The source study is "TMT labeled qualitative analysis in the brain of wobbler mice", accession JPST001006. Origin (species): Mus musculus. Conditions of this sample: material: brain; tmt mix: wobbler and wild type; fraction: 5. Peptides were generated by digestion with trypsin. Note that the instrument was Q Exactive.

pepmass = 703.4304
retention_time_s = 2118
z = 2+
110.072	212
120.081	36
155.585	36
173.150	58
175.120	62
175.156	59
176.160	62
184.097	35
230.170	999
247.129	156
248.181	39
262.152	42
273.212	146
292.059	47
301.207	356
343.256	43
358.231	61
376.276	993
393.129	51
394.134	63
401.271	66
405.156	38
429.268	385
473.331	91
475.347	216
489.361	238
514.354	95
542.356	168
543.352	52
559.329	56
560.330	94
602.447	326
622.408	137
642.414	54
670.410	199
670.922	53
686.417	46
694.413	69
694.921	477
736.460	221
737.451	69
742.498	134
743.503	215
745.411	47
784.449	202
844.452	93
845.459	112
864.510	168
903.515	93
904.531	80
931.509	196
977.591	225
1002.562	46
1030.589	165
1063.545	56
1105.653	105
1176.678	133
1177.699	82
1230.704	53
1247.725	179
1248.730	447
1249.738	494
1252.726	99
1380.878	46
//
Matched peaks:
- tag ion, 230.17
- y1, 376.28
- precursor-NH3(2+), 694.92
- b2, 429.27
- b1, 301.21
- y6, 977.59
- y4, 736.46
- y2, 475.35
- b5, 784.45
- b4, 670.41
- b6, 931.51
- y5, 864.51
- b3, 542.36
- b7, 1030.59
- a1, 273.21
- y3, 622.41
- y7, 1105.65
- a3, 514.35
- precursor-H2O(2+), 694.41
- a2, 401.27
- a4, 642.41
- F immonium, 120.08
Call: [+229.1629]-AQLQNFVK[+229.1629]
Match confidence: 99%
Modifications: a TMT 6/10/11-plex tag on the N-terminus and a TMT 6/10/11-plex tag on K8
Molecular formula: C59[13C]8H110N14[15N]2O16
Monoisotopic mass: 1404.8495 Da
Mass error: -2.3 ppm
Taxon: Mus musculus
Measured neutral mass: 1404.846 Da